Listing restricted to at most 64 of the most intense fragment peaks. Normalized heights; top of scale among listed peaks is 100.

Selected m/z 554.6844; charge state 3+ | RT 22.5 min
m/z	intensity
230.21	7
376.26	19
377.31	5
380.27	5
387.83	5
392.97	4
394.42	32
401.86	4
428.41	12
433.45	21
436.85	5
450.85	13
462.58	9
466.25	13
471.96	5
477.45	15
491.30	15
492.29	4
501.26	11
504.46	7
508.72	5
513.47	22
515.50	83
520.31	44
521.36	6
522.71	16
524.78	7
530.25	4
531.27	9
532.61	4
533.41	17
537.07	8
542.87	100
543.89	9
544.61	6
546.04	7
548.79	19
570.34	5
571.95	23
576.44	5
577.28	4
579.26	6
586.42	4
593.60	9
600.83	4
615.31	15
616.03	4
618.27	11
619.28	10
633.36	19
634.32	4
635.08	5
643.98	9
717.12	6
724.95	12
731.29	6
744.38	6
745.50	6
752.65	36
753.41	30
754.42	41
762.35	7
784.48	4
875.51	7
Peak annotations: [(515.50, "b5^2+"), (520.31, "y3"), (394.42, "b3^2+"), (571.95, "b6^2+"), (433.45, "y2"), (633.36, "y4"), (376.26, "y1"), (548.79, "prec-H2O^3+"), (615.31, "b7^2+ or y4-H2O"), (450.85, "b4^2+"), (643.98, "b8^2+"), (875.51, "y6"), (762.35, "y5"), (521.36, "y3 isotope"), (377.31, "y1 isotope"), (634.32, "y4 isotope")]
Sequence: (tmt)-K(tmt)AELEISGK(tmt) [0.99]
PTMs: a TMT 6/10/11-plex tag on the N-terminus, a TMT 6/10/11-plex tag on K1 and a TMT 6/10/11-plex tag on K9 | Chemical formula: C66[13C]12H135N14[15N]3O21 | Theoretical neutral mass: 1661.0332 Da | Mass error: -1.1 ppm | Matched intensity: 37% | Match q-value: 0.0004 | Protein match: Sickle tail protein homolog (KIAA1217, Q5T5P2) | Neutral mass: 1661.031 Da | Order not shown by the fragments: K1-E3

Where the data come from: The biological source of the sample is Homo sapiens. Sample conditions: material: cells (streptavidin-enriched proximity-labeled proteins); genotype: doxycycline-inducible AT1R-APEX overexpression; extract: biotin-streptavidin enrichment; method: TMT multiplexed labeling, Orbitrap. Enzyme used for proteolysis: trypsin. The peptide ions were fragmented by CID. Fragment m/z values are accurate only to about 0.5.